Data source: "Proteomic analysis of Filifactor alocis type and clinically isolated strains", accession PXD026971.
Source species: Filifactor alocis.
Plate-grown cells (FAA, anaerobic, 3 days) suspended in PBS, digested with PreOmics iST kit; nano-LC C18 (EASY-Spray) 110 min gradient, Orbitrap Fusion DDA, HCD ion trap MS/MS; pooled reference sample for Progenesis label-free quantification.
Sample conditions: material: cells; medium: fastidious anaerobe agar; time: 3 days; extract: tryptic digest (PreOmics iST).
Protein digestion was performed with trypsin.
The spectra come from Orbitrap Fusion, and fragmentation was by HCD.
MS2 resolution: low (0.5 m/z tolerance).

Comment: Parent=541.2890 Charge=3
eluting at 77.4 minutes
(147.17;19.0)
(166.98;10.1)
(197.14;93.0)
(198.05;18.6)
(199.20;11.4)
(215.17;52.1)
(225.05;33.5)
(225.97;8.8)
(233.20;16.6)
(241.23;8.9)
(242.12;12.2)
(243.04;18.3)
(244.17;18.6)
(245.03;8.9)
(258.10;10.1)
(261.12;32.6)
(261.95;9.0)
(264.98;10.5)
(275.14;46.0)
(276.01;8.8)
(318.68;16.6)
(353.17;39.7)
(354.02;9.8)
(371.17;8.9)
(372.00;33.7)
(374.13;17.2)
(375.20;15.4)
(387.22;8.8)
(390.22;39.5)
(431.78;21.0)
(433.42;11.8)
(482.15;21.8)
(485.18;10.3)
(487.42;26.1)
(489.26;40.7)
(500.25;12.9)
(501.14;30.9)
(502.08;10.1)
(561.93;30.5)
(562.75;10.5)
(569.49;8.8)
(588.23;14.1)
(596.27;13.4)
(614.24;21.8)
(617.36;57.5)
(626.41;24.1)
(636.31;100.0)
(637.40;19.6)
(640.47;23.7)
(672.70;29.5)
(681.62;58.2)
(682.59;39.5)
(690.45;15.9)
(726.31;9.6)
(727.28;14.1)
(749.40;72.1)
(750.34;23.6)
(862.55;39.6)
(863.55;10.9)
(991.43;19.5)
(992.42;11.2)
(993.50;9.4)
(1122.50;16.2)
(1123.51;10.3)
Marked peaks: 147.17: y1+, 215.17: a2+, 225.05: b2-H2O+, 243.04: b2+, 258.10: y2-NH3+, 275.14: y2+, 318.68: y5++, 353.17: b3-H2O+, 354.02: b3-H2O+ isotope, 371.17: b3+, 390.22: y3+, 431.78: y7++, 482.15: b4-H2O+, 487.42: y8-H2O++, 489.26: y4+, 500.25: b4+, 561.93: y9++, 614.24: b5-NH3+, 626.41: y10++, 636.31: y5+, 637.40: y5+ isotope, 690.45: y11++, 749.40: y6+, 750.34: y6+ isotope, 862.55: y7+, 863.55: y7+ isotope, 991.43: y8+, 992.42: y8+ isotope, 1122.50: y9+, 1123.51: y9+ isotope
First choice: ELQEMELLFVDKK - very high, 99%
Modified residues: none; Intensity explained: 54%; Cleavages seen: 11 of 12; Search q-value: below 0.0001; Protein match: Methionine--tRNA ligase (metG, D6GRZ5); Protein positions: 513-525; Order taken from the database: E1-L2